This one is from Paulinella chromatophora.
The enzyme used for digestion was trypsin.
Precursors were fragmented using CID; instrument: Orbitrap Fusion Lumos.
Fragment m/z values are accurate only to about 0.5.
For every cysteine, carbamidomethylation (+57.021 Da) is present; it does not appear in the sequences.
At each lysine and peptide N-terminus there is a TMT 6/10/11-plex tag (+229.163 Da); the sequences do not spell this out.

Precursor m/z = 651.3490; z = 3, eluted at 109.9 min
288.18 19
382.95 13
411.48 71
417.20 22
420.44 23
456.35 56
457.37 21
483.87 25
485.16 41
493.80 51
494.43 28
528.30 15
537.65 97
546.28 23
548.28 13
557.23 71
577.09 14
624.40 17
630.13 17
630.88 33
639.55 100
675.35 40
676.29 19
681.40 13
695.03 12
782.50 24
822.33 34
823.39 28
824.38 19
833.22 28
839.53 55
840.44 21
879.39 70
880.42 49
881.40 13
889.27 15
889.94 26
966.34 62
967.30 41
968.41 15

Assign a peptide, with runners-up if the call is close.
- LIPAGTGFSGFEEELR (confidence 99%)

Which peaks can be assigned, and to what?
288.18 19 y2
382.95 13 ?
411.48 71 ?
417.20 22 y3
420.44 23 b7^2
456.35 56 b2
457.37 21 b2 13C
483.87 25 y8^2
485.16 41 ?
493.80 51 b8^2
494.43 28 ?
528.30 15 y4-H2O or b9-H2O^2
537.65 97 b9^2
546.28 23 y4
548.28 13 y9-H2O^2
557.23 71 y9^2
577.09 14 ?
624.40 17 b4
630.13 17 ?
630.88 33 ?
639.55 100 b11^2
675.35 40 y5
676.29 19 y5 13C
681.40 13 b5
695.03 12 b12-H2O^2
782.50 24 b6
822.33 34 y6
823.39 28 ?
824.38 19 ?
833.22 28 b14^2
839.53 55 b7
840.44 21 b7 13C
879.39 70 y7
880.42 49 y7 13C
881.40 13 ?
889.27 15 ?
889.94 26 b15^2
966.34 62 y8
967.30 41 y8 13C
968.41 15 ?

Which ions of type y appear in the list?
y2, y3, y4, y5, y6, y7, y8 and y9.